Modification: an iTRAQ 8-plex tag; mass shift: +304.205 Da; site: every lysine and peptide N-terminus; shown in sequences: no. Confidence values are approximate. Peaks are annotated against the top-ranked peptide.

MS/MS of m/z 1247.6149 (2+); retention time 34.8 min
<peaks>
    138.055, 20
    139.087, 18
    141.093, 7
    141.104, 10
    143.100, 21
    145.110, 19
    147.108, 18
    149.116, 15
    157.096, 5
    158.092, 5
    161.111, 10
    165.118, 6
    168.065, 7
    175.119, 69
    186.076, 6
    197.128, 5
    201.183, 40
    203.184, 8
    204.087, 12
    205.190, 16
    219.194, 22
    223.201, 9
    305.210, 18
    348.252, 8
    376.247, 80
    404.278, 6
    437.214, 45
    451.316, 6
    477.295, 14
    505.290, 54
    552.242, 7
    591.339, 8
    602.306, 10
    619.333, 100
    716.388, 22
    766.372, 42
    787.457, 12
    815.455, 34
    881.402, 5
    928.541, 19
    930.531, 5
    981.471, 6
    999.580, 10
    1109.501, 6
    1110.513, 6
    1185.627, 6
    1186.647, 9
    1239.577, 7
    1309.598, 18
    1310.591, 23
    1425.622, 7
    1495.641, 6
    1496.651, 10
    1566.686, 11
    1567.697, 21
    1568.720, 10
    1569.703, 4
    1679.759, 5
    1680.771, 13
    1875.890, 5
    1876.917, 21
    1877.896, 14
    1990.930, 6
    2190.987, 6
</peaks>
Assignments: 175.119 y1 +R, 437.214 y3 +FD, 552.242 y4 +D, 766.372 y6 +LT, 881.402 y7 +D, 1109.501 y9 +EV, 1309.598 y11 +AE, 1495.641 y13 +AD, 1566.686 y14 +A, 1679.759 y15 +I, 1875.890 y17 +PV, 376.247 b1 +A, 505.290 b2 +E, 619.333 b3 +N, 716.388 b4 +P, 815.455 b5 +V, 928.541 b6 +I, 999.580 b7 +A, 1185.627 b9 +AD, 158.092 y1-NH3, 602.306 b3-NH3, 348.252 a1, 477.295 a2, 591.339 a3, 787.457 a5, 197.128 int. PV, 305.210 whole tag, 1110.513 y9 13C, 1310.591 y11 13C, 1496.651 y13 13C
Best match: AENPVIAADAEEVDLTDFDR 99%
Modifications: only the fixed ones; Formula: C100[13C]7H168N27[15N]O40; Theoretical neutral mass: 2493.2178 Da; Organism: Acanthochromis polyacanthus; Precursor neutral mass: 2493.215 Da; Order taken from the database: A8-D9, A10-E11, E12-V13, L15-T16, F18-D19

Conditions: Species: Acanthochromis polyacanthus. Conditions of this sample: material: whole brain; time: juvenile, 5 weeks old; extract: protein, tryptic peptides, SCX fractionated; mixed channels: control and elevated CO2 (short-term, long-term, inter-generational) for sensitive and tolerant parental phenotypes. Proteins were digested with trypsin. Recorded on Q Exactive HF.